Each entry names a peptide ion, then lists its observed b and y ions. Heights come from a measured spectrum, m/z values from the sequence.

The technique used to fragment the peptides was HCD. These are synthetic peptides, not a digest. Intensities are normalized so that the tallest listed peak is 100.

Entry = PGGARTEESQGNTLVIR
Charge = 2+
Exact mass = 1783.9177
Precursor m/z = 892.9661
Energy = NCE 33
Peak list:
155.081,5 b2
175.119,100 y1
212.103,5 b3
283.140,9 b4
288.203,9 y2
387.271,5 y3
439.241,22 b5
500.355,16 y4
592.768,10 b12++
643.292,41 b13++
669.331,34 b7
699.834,35 b14++
749.368,19 b15++
772.468,17 y7
798.374,55 b8
844.440,7 y16++
900.526,19 y8
987.558,49 y9
1013.465,7 b10
1116.601,34 y10
1184.529,6 b12
1245.643,21 y11
1285.577,6 b13
1346.691,34 y12
1398.661,6 b14
1497.729,8 b15
1610.813,18 b16
END

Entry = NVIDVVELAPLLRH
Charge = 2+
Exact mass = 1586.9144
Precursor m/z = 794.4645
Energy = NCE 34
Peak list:
156.077,12 y1
214.119,100 b2
312.178,7 y2
327.203,24 b3
425.262,3 y3
442.230,47 b4
474.785,1 y8++
538.346,1 y4
541.298,19 b5
631.367,1 y11++
635.399,58 y5
640.366,6 b6
687.909,2 y12++
706.436,48 y6
769.409,4 b7
819.520,37 y7
882.493,1 b8
948.562,57 y8
953.530,1 b9
1047.631,60 y9
1146.699,18 y10
1261.726,43 y11
1374.810,21 y12
1432.852,1 b13
END

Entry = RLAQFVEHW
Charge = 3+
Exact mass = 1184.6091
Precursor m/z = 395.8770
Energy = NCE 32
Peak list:
205.097,40 y1
270.192,60 b2
341.230,94 b3
342.156,68 y2
469.288,100 b4
471.199,37 y3
570.267,27 y4
616.357,25 b5
END

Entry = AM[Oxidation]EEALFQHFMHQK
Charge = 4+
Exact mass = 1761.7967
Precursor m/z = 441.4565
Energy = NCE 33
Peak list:
147.113,75 y1
219.080,40 b2
275.171,32 y2
276.471,5 y6+++
345.673,6 y5++
348.122,33 b3
368.180,17 y8+++
412.230,48 y3
414.203,87 y6++
477.165,44 b4
478.232,14 y7++
543.271,55 y4
548.202,28 b5
551.766,100 y8++
608.308,25 y9++
643.827,13 y10++
661.286,4 b6
690.339,65 y5
827.398,67 y6
955.457,7 y7
1102.525,6 y8
END

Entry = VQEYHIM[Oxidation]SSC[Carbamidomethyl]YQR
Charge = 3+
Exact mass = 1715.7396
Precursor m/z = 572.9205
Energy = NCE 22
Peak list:
175.119,1 y1
228.134,20 b2
303.178,1 y2
313.639,1 y4++
329.153,1 b5++
357.177,3 b3
385.695,1 b6++
400.671,1 y6++
459.213,3 b7++
466.241,2 y3
474.189,1 y7++
502.729,1 b8++
520.240,1 b4
530.731,3 y8++
546.245,1 b9++
599.261,5 y9++
626.260,3 b10++
626.271,3 y4
657.299,1 b5
680.792,15 y10++
713.304,4 y5
745.314,100 y11++
770.383,1 b6
771.821,1 b12++
800.336,9 y6
809.343,39 y12++
917.419,1 b7
947.371,2 y7
1060.455,1 y8
END

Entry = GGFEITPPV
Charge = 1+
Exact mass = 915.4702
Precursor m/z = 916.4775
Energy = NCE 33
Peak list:
115.050,1 b2
118.086,1 y1
215.139,36 y2
262.119,6 b3
312.192,100 y3
391.161,8 b4
413.239,5 y4
504.245,1 b5
605.293,3 b6
702.346,1 b7
END

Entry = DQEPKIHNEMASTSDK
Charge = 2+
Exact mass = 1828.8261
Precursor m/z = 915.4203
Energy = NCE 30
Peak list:
244.093,26 b2
349.172,10 y3
373.135,6 b3
450.219,7 y4
537.251,6 y5
711.367,9 b6
729.356,100 y13++
784.854,8 b14++
793.878,8 y14++
842.368,8 b15++
857.907,8 y15++
982.415,17 y9
1119.474,41 y10
1232.558,8 y11
1457.705,8 y13
END

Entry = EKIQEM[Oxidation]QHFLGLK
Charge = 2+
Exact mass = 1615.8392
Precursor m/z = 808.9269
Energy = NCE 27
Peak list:
147.113,66 y1
258.145,60 b2
317.218,83 y3
371.229,100 b3
430.302,58 y4
577.371,31 y5
679.332,50 b11++
680.358,46 y11++
735.874,65 b12++
989.524,63 y8
1118.566,59 y9
1246.625,81 y10
1300.635,40 b10
END

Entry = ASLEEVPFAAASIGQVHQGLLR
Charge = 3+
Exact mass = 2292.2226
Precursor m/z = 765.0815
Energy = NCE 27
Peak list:
159.076,1 b2
175.119,4 y1
288.203,2 y2
401.203,4 b4
458.309,2 y4
504.291,2 y9++
530.246,3 b5
586.367,3 y5
604.349,3 y11++
629.314,6 b6
639.867,4 y12++
675.386,8 y13++
710.905,5 y14++
723.426,5 y6
784.439,7 y15++
822.494,3 y7
832.965,100 y16++
944.472,2 b9
950.553,2 y8
1007.574,8 y9
1120.659,2 y10
1207.691,4 y11
1278.728,3 y12
END

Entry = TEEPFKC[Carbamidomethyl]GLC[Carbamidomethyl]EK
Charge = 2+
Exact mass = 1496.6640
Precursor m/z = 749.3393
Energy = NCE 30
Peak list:
147.113,24 y1
231.098,100 b2
276.155,5 y2
360.140,25 b3
436.186,26 y3
521.246,5 y8++
569.773,99 y9++
606.292,24 y5
634.294,22 y10++
766.322,50 y6
894.417,27 y7
1041.486,14 y8
1062.492,4 b9
1138.538,68 y9
1267.581,11 y10
END

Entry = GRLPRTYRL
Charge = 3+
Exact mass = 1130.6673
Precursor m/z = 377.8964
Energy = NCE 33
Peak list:
132.102,5 y1
214.130,41 b2
226.137,1 y3++
276.661,1 y4++
288.203,8 y2
290.688,16 b5++
327.214,63 b3
341.211,9 b6++
354.711,2 y5++
403.238,100 y6++
422.743,13 b7++
424.267,1 b4
451.266,35 y3
459.780,46 y7++
500.794,1 b8++
552.314,34 y4
805.468,1 y6
844.479,1 b7
END

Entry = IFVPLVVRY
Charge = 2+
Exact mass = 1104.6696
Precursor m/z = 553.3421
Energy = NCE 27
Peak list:
182.081,1 y1
261.160,87 b2
325.205,1 y5++
338.182,1 y2
360.228,12 b3
373.732,46 y6++
423.266,15 y7++
437.251,2 y3
457.281,1 b4
462.805,1 b8++
536.319,5 y4
570.365,1 b5
649.403,4 y5
669.433,1 b6
746.456,100 y6
845.524,18 y7
924.603,1 b8
992.593,4 y8
END